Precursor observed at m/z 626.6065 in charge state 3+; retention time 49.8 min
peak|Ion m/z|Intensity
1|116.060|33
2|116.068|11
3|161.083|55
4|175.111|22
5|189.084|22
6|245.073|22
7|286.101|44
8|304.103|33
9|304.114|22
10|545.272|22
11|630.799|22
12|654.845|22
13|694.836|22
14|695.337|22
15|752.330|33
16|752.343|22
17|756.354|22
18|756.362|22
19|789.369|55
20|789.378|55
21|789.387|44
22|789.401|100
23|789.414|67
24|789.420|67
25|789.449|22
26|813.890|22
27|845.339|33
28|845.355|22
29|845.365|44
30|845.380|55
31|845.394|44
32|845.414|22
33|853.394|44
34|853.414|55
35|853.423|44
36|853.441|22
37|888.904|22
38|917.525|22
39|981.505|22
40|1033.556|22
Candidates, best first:
* TSDADEYDKPFM[+15.9949]TGER (65%)
Observed mass: 1876.798 Da
What each peak is: y7 853.39 | y12++ 752.33 | y14++ 845.36 | b2 189.08 | b3 304.11 | y5-CH4SO 545.27 | y7-CH4SO 789.39 | b3-H2O 286.10

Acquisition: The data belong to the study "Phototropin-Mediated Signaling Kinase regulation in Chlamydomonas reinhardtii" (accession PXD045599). This sample is of Chlamydomonas reinhardtii origin. Cell lysis, methanol-chloroform precipitation, trypsin digestion, C18 cleanup, Fe-IMAC phosphopeptide enrichment, nanoUPLC C18 separation, TripleTOF 5600, label-free. The peptides come from proteins digested with trypsin. Note that the instrument was TripleTOF 5600.